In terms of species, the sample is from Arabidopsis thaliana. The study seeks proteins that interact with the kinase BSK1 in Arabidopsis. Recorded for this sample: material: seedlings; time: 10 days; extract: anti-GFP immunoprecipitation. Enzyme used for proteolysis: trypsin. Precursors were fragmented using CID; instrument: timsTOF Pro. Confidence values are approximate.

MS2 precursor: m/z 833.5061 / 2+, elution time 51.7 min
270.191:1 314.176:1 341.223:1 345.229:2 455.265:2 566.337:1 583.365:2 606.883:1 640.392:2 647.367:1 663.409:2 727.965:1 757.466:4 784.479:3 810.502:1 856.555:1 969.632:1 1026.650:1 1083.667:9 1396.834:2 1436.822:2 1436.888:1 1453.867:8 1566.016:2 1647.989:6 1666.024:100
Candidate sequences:
* VIGANKGGLVALVEGLR: confident
Chemical formula: C74H132N22O21 | Calculated mass: 1664.9937 Da | Explained intensity: 87% | Residues the ladder does not order: V1-I2, A11-E14, G15-R17
Explained peaks: 345.23 is y3 | 757.47 is y7 | 969.63 is y9 | 1026.65 is y10 | 1083.67 is y11 | 663.41 is y13 2+ | 1396.83 is y14 | 1453.87 is y15 | 341.22 is b4 | 455.27 is b5 | 583.37 is b6 | 640.39 is b7 | 810.50 is b9 | 566.34 is b6-NH3 | 1666.02 is p